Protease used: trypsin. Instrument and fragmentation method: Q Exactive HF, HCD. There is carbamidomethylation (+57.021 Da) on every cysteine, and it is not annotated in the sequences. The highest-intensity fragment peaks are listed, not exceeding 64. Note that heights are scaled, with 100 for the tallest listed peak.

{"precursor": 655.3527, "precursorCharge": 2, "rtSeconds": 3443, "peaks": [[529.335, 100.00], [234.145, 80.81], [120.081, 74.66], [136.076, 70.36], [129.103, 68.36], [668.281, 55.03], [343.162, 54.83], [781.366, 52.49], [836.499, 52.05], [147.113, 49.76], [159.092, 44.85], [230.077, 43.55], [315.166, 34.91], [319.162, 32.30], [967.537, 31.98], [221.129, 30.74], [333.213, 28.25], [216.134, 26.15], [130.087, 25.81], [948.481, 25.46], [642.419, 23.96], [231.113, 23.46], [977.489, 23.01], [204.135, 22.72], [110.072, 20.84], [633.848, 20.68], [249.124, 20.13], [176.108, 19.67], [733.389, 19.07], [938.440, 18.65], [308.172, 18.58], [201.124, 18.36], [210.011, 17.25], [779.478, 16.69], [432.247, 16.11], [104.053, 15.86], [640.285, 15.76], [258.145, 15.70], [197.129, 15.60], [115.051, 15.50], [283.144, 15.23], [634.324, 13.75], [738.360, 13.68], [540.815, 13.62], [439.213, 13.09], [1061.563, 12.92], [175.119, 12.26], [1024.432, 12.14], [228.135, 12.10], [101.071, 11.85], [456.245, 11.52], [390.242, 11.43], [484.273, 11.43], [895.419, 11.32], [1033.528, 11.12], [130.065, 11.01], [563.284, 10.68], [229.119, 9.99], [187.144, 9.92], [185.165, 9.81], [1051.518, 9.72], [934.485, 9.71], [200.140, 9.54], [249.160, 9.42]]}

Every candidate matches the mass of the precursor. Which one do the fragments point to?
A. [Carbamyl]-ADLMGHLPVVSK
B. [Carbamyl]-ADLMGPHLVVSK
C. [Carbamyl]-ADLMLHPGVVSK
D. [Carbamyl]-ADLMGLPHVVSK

[Carbamyl]-ADLMGHLPVVSK, choice A. Looking at matched b and y ions, we get 17 for A, 13 for B, 11 for C and 13 for D.

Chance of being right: 0.85
Peak labels: y1 147.11; y2 234.15; y3 333.21; y5 529.34; y6 642.42; y7 779.48; y7(2+) 390.24; y8 836.50; y9 967.54; y9(2+) 484.27; y10(2+) 540.82; b1 115.05; b2 230.08; b3 343.16; b6 668.28; b7 781.37; b9 977.49; y1-18 129.10; y1-17 130.09; y2-18 216.13; a3 315.17; a6 640.29; internal PV 197.13; internal DL-28 201.12; internal DL 229.12; internal GHL 308.17; internal LMGH 439.21; imm. M 104.05; imm. H 110.07